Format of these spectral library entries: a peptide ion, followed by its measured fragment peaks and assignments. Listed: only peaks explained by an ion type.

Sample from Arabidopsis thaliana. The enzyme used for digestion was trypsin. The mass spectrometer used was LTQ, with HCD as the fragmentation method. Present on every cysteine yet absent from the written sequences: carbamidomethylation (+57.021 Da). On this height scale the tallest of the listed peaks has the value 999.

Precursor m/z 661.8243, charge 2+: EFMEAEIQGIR
101.071:280 Imm-Q | 102.055:168 a1+ | 104.053:787 Imm-M | 120.081:860 Imm-F |
175.118:479 y1+ | 249.123:999 a2+ | 259.109:159 b2-H2O+ | 277.117:653 b2+ |
332.124:171 int MEA | 345.223:378 y3+ | 390.146:363 b3-H2O+ | 456.252:122 y4-NH3+ |
473.282:393 y4+ | 519.188:143 b4-H2O+ | 586.366:459 y5+ | 715.409:496 y6+ |
786.445:909 y7+ | 897.476:105 y8-H2O+ | 915.487:614 y8+ | 1046.526:444 y9+
Chance of being right: 99%

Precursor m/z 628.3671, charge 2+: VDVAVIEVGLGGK
102.055:371 Imm-E | 129.102:527 y1-H2O+ | 130.086:323 y1-NH3+ | 147.112:662 y1+ |
187.107:999 a2+ | 204.134:484 y2+ | 215.102:602 b2+ | 261.156:355 y3+ |
314.171:510 b3+ | 385.210:599 b4+ | 431.258:382 y5+ | 530.332:258 y6+ |
659.374:284 y7+ | 772.457:657 y8+ | 871.524:372 y9+ | 942.558:381 y10+
Chance of being right: 99%

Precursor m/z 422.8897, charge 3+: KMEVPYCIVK
102.055:86 Imm-E | 129.102:505 y1-H2O+ | 130.086:295 y1-NH3+ | 133.043:183 Imm-C(cam) |
136.075:999 Imm-Y | 147.113:632 y1+ | 246.181:279 y2+ | 359.264:106 y3+ |
371.172:148 b3-H2O+ | 389.184:226 b3+ | 390.206:220 y6++ | 460.258:85 a4+ |
488.252:563 b4+ | 519.295:343 y4+ | 585.302:87 b5+ | 682.358:216 y5+ |
779.410:101 y6+
Chance of being right: 99%